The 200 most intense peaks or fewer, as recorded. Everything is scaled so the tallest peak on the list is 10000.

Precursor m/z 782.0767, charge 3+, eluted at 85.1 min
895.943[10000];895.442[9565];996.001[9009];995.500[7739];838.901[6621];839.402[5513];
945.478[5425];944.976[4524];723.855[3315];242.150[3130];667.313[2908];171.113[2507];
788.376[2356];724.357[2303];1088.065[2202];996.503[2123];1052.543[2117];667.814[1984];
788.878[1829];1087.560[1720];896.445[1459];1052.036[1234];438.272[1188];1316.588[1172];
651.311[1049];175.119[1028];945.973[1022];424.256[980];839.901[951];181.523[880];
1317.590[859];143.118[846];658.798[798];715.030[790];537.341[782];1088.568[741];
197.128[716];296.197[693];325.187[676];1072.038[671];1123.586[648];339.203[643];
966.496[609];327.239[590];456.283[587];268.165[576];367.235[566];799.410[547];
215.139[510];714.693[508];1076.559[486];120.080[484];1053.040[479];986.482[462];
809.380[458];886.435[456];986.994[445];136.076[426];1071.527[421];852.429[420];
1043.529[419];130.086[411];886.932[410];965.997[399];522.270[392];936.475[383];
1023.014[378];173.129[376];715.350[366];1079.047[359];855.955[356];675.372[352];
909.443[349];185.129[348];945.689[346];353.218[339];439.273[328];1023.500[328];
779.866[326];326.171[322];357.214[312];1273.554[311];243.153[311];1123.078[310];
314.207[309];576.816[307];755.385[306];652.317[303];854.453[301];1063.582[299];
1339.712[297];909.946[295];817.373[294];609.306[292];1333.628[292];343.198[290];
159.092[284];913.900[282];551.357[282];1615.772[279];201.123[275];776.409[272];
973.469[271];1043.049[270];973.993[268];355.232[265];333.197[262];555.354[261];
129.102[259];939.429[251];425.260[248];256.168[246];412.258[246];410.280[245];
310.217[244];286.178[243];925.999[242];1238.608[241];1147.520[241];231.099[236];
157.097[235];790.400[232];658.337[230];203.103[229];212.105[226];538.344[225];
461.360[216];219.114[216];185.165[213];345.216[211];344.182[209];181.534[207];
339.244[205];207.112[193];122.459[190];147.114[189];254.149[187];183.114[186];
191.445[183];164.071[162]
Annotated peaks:
y1: 175.119
y4: 522.270
y5: 651.311
y11: 1333.628
y11++: 667.313
y12++: 723.855
y13++: 788.376
y14++: 838.901
y15++: 895.442
y16++: 944.976
y17++: 995.500
y18++: 1052.036
y19++: 1087.560
y20++: 1123.078
b2: 171.113
b3: 242.150
b4: 355.232
b5: 456.283
b6: 555.354
y11-NH3: 1316.588
y11-NH3++: 658.798
y13-NH3++: 779.866
y15-H2O++: 886.435
y18-NH3++: 1043.529
y19-NH3++: 1079.047
b5-H2O: 438.272
b6-H2O: 537.341
b20-H2O++: 1076.559
a2: 143.118
a4: 327.239
precursor-NH3+++: 776.409
internal-TV-CO: 173.129
internal-TV-H2O: 183.114
internal-AL: 185.129
internal-LT-H2O: 197.128
internal-TV: 201.123
internal-TE-CO: 203.103
internal-LT: 215.139
internal-AF: 219.114
internal-TE: 231.099
internal-AAL: 256.168
internal-IPG: 268.165
internal-ALT: 286.178
internal-LTV-H2O: 296.197
internal-LTV: 314.207
internal-LTE-H2O: 326.171
internal-LTE: 344.182
internal-AALT: 357.214
immonium F: 120.080
b3 iso1: 243.153
b5-H2O iso1: 439.273
b6-H2O iso1: 538.344
y5 iso1: 652.317
y11++ iso1: 667.814
y12++ iso1: 724.357
y13++ iso1: 788.878
y14++ iso1: 839.402
y14++ iso2: 839.901
y15-H2O++ iso1: 886.932
y15++ iso1: 895.943
y15++ iso2: 896.445
y16++ iso1: 945.478
y16++ iso2: 945.973
y17++ iso1: 996.001
y17++ iso2: 996.503
y18++ iso1: 1052.543
y18++ iso2: 1053.040
y19++ iso1: 1088.065
y19++ iso2: 1088.568
y20++ iso1: 1123.586
y11-NH3 iso1: 1317.590
Match: VAALTVLTEIPGQERDEAFER - confident, 99%
Modifications: none | Formula: C102H166N28O35 | Error: +0.5 ppm | Protein match: Aminopeptidase n, putative (TGME49_224460, S8EU57) | Position in protein: 810-830 | Measured neutral mass: 2343.208 Da

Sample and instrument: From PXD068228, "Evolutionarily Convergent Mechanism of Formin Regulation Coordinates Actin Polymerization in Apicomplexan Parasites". The sample was sourced from Toxoplasma gondii ME49. The study asks how formin 1 (FRM1) in Toxoplasma gondii is positioned at the parasite apex and regulated during the switch from intracellular replication to motility. Proteins bound to beads, likely co-purifying with FRM1, were identified by mass spectrometry; this revealed a complex with a protein methyltransferase. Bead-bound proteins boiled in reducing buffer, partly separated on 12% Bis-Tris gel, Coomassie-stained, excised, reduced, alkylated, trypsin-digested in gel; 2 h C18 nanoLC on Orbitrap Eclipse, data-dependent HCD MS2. Sample details: strain: ME49; extract: in-gel tryptic digest. Digested with trypsin. The instrument was Orbitrap Eclipse.